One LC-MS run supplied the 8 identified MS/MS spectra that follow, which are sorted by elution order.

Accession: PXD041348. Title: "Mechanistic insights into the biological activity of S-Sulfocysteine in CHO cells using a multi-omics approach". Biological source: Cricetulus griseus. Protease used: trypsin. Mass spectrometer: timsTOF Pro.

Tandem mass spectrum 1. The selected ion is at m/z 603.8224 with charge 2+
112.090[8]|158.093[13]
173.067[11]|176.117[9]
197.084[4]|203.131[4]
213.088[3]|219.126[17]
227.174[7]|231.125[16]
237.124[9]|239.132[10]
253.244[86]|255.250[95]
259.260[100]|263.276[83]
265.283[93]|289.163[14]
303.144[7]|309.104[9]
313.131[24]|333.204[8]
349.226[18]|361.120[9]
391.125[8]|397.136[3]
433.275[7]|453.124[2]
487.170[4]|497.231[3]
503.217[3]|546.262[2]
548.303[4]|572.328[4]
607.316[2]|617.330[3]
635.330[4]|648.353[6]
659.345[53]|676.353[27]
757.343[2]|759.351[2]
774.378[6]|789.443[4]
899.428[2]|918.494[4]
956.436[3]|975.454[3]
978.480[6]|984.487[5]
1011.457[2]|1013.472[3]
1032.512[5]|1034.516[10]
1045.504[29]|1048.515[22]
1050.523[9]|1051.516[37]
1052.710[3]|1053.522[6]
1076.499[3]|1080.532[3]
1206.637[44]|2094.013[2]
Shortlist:
#1 (+304.21)-QDGAIENR	highly likely
Chemical formula: C43[13C]7H84N14[15N]2O18 | Intensity explained: 18% | Bond coverage: 6 of 7
Peak assignments: 158.09: y1-17 | 289.16: y2 | 433.28: b1 | 548.30: b2 | 659.35: y6 | 676.35: b4 | 757.34: y7-17 | 774.38: y7 | 789.44: b5 | 918.49: b6 | 1032.51: b7 | 1206.64: prec

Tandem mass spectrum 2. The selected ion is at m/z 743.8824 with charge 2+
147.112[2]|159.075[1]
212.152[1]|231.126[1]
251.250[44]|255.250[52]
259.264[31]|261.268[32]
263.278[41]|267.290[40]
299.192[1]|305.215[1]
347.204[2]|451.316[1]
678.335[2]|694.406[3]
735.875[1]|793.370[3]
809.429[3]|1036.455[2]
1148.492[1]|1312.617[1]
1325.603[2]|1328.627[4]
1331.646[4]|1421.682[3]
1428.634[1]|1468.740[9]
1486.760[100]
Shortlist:
#1 (+304.21)-NGSDDQDK(+304.21)	highly likely
Chemical formula: C48[13C]14H101N13[15N]4O24 | Intensity explained: 30% | Bond coverage: 3 of 7
Peak assignments: 305.22: tag ion | 451.32: y1 | 678.34: b4 | 694.41: y3 | 793.37: b5 | 809.43: y4 | 1036.46: b7 | 1486.76: prec

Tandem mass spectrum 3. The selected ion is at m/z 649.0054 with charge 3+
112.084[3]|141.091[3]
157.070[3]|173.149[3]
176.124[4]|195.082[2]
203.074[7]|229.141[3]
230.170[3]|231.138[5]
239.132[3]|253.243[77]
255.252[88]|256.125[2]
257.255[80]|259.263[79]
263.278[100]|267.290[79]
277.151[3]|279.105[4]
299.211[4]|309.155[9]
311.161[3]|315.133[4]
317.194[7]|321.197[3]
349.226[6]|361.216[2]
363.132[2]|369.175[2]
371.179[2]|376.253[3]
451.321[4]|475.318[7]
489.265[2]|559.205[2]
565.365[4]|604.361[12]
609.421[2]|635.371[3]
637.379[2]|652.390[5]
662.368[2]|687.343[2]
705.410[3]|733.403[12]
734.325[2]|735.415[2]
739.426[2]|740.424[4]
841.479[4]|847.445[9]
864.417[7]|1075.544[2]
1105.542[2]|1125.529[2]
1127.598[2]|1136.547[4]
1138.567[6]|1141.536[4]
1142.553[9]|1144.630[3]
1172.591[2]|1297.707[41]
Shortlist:
#1 (+304.21)-AVEENEETSSNK(+304.21)	highly likely
Chemical formula: C68[13C]14H135N17[15N]4O32 | Intensity explained: 9% | Bond coverage: 10 of 11
Peak assignments: 361.22: y4-18(2+) | 376.25: b1 | 451.32: y1 | 475.32: b2 | 565.37: y2 | 604.36: b3 | 635.37: y3-17 | 652.39: y3 | 705.41: a4 | 733.40: b4 | 739.43: y4 | 847.45: b5 | 1105.54: b7

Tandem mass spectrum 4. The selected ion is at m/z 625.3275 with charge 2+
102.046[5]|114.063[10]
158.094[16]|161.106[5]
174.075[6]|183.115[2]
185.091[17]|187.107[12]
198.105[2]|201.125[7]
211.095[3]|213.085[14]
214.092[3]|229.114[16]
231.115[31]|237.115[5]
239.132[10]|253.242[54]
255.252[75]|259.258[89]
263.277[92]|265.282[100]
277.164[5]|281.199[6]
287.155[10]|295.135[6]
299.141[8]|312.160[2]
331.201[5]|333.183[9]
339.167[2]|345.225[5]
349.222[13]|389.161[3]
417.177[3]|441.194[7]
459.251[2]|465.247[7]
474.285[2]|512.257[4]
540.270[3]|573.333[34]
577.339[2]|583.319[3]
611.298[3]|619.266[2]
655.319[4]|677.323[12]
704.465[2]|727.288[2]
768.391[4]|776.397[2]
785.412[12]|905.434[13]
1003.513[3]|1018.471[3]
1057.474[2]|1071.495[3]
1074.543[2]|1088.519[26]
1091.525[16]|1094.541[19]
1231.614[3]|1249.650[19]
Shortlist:
#1 (+304.21)-C(+57.02)PDVEVAR	highly likely
Chemical formula: C46[13C]7H89N13[15N]2O17S | Intensity explained: 14% | Bond coverage: 4 of 7
Peak assignments: 158.09: y1-17 | 345.23: y3 | 465.25: b1 | 573.33: y5 | 677.32: b3 | 768.39: y7-17 | 776.40: b4 | 785.41: y7 | 905.43: b5 | 1249.65: prec

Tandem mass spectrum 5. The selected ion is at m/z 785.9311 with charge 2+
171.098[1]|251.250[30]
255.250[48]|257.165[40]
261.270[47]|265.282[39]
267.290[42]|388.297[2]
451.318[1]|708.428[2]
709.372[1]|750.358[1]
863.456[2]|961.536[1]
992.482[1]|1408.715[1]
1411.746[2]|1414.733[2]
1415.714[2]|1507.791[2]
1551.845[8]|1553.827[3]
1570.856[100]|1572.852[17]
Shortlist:
#1 (+304.21)-DNSELEQK(+304.21)	highly likely
Chemical formula: C54[13C]14H113N13[15N]4O24 | Intensity explained: 27% | Bond coverage: 4 of 7
Peak assignments: 451.32: y1 | 708.43: y3 | 750.36: b4 | 863.46: b5 | 992.48: b6 | 1570.86: prec

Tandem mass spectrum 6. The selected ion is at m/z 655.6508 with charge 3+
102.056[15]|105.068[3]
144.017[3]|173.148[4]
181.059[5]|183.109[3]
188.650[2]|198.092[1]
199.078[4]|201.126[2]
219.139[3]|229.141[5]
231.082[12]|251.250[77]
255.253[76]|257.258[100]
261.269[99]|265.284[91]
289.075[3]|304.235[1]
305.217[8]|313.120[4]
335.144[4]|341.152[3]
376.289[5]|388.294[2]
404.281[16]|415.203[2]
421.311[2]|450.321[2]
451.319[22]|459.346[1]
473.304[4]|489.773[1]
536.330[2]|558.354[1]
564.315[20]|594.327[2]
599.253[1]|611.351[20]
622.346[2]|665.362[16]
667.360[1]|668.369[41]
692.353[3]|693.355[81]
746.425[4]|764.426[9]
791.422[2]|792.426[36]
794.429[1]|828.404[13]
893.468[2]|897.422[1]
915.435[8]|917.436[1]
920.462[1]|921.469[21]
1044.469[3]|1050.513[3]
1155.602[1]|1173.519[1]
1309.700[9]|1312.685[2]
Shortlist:
#1 (+304.21)-VC(+57.02)EVEESC(+57.02)GC(+57.02)K(+304.21)	almost certain
Chemical formula: C67[13C]14H135N17[15N]4O28S3 | Intensity explained: 38% | Bond coverage: 10 of 10
Peak assignments: 102.06: imm(E) | 305.22: tag ion | 376.29: a1 | 404.28: b1 | 451.32: y1 | 564.32: b2 | 594.33: y2-17 | 611.35: y2 | 665.36: a3 | 668.37: y3 | 693.36: b3 | 764.43: a4 | 792.43: b4 | 828.40: y4 | 893.47: a5 | 897.42: y5-18 | 915.44: y5 | 921.47: b5 | 1044.47: y6 | 1050.51: b6 | 1173.52: y7

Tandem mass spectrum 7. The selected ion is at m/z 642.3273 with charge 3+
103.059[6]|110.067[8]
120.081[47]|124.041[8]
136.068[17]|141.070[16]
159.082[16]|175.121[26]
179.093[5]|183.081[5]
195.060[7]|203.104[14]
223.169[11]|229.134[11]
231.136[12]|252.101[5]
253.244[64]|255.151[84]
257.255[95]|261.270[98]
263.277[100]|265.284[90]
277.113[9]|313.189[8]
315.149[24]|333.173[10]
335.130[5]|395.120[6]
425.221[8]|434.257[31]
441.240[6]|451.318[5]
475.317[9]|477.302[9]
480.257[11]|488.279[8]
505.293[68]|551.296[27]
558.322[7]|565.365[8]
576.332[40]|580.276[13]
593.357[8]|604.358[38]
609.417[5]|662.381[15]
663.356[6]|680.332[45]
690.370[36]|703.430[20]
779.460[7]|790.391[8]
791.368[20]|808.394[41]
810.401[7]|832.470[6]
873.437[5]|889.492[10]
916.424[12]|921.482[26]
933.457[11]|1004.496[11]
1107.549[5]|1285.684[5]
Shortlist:
#1 (+304.21)-EAANQDALQEAGTFR	almost certain
Chemical formula: C75[13C]7H130N22[15N]2O29 | Intensity explained: 36% | Bond coverage: 12 of 14
Peak assignments: 120.08: imm(F) | 175.12: y1 | 313.19: int. ALQ | 434.26: b1 | 477.30: a2 | 480.26: y4 | 505.29: b2 | 551.30: y5 | 558.32: b3-18 | 576.33: b3 | 662.38: a4 | 680.33: y6 | 690.37: b4 | 790.39: y7-18 | 791.37: y7-17 | 808.39: y7 | 916.42: b6-17 | 921.48: y8 | 933.46: b6 | 1004.50: b7 | 1107.55: y10

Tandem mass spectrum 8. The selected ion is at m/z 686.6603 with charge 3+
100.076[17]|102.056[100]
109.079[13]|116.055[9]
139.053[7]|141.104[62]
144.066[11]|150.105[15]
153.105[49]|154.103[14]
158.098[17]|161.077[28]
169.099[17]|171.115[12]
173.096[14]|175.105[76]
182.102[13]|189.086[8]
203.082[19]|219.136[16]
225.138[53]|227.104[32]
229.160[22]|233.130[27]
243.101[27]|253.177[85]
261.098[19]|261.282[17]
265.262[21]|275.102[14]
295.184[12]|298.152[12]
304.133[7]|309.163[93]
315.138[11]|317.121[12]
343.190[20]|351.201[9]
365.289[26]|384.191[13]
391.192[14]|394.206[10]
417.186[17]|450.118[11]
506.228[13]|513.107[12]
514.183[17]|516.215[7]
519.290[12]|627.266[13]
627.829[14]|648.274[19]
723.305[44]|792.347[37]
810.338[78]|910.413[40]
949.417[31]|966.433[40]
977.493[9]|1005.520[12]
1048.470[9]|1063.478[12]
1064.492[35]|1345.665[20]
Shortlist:
#1 (+42.01)-AEAMATPIPAPGVSGSGMDTR	highly likely
Chemical formula: C85H140N24O31S2 | Intensity explained: 20% | Bond coverage: 6 of 20
Peak assignments: 102.06: imm(E) | 391.19: y3 | 516.22: b5 | 648.27: y6-18 | 723.31: y7 | 810.34: y8 | 966.43: y10 | 1063.48: y11